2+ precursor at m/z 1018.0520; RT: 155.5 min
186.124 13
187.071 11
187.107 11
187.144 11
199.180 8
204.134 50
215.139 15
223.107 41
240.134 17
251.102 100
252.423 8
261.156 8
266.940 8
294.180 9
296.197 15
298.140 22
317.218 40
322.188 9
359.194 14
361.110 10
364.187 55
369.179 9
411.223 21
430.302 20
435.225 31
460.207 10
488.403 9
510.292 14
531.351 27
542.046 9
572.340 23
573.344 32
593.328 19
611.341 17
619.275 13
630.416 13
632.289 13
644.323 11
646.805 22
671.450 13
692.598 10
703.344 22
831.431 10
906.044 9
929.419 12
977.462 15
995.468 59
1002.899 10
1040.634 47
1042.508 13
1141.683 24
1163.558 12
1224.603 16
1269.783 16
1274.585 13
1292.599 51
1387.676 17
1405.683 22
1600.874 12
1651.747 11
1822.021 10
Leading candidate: SYIASDEKTPAEIVTILGK
Chance of being right: 0.99
Mods: none | Monoisotopic mass: 2034.0885 Da | Mass error: +0.5 ppm | Backbone bonds with an ion: 13 of 18 | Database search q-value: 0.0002 | Species: Chlorobaculum tepidum | Peptide ends: one end was not made by the enzyme | Order not shown by the fragments: S1-Y2, S5-E7, P10-A11, G18-K19
Assignments: 186.124 (y2-H2O), 187.107 (y2-NH3), 187.144 (int TI-CO), 204.134 (y2), 215.139 (int TI), 223.107 (a2), 251.102 (b2), 298.140 (int PAE), 317.218 (y3), 359.194 (int EKT), 364.187 (b3), 411.223 (int PAEI), 430.302 (y4), 435.225 (b4), 460.207 (int SDEK), 510.292 (int PAEIV), 531.351 (y5), 611.341 (int PAEIVT), 619.275 (b6-H2O), 630.416 (y6), 646.805 (b12++), 703.344 (b13++), 977.462 (b9-H2O), 995.468 (b9), 1040.634 (y10), 1141.683 (y11), 1163.558 (b11), 1269.783 (y12), 1274.585 (b12-H2O), 1292.599 (b12), 1387.676 (b13-H2O), 1405.683 (b13), 1600.874 (y15)

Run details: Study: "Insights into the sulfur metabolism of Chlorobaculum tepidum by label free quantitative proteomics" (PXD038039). Material from Chlorobaculum tepidum TLS was analysed. The sample: material: whole cell lysate; time: 20 hours post incubation. Enzyme: trypsin. Ion dissociation was performed by HCD.